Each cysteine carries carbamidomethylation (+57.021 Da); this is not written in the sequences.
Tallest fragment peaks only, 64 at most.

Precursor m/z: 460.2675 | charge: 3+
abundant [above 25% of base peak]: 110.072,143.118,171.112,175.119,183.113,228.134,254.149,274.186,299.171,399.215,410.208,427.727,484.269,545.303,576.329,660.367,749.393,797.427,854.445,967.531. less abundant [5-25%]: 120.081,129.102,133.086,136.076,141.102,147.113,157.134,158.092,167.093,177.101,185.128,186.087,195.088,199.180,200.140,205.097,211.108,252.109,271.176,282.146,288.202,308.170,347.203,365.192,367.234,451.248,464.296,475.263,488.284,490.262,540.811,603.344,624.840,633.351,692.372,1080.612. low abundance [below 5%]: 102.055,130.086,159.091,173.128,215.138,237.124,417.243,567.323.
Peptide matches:
1. LNALIGHGLSEVR (confidence 0.90)
PTMs: none; Molecular formula: C60H103N19O18; Monoisotopic mass: 1377.7728 Da; Mass error: +5.7 ppm; Intensity explained: 69%; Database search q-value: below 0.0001; Protein match: ornithine aminotransferase (RAM_13640, A0A9R0U821); Protein positions: 333-345; Neutral mass: 1377.781 Da; Residues the ladder does not order: S10-E11
Annotated peaks: {"175.119": "y1", "274.186": "y2", "490.262": "y4", "603.344": "y5", "660.367": "y6", "797.427": "y7", "399.215": "y7²⁺", "854.445": "y8", "427.727": "y8²⁺", "967.531": "y9", "484.269": "y9²⁺", "1080.612": "y10", "540.811": "y10²⁺", "576.329": "y11²⁺", "633.351": "y12²⁺", "228.134": "b2", "299.171": "b3", "158.092": "y1-NH3", "237.124": "y4-NH3²⁺", "475.263": "y9-H2O²⁺", "567.323": "y11-H2O²⁺", "624.840": "y12-NH3²⁺", "211.108": "b2-NH3", "282.146": "b3-NH3", "200.140": "a2", "271.176": "a3", "143.118": "internal IG-CO", "157.134": "internal AL-CO", "167.093": "internal GH-CO", "171.112": "internal IG", "185.128": "internal AL", "186.087": "internal NA", "195.088": "internal GH", "252.109": "internal GHG", "308.170": "internal IGH", "365.192": "internal IGHG", "102.055": "Imm-E", "110.072": "Imm-H"}

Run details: Source species: Amycolatopsis mediterranei S699. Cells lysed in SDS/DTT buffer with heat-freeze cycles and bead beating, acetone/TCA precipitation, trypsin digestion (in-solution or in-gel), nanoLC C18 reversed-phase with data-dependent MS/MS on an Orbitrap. The sample: material: cells. Enzymatic digestion was performed using trypsin. The data come from Q Exactive.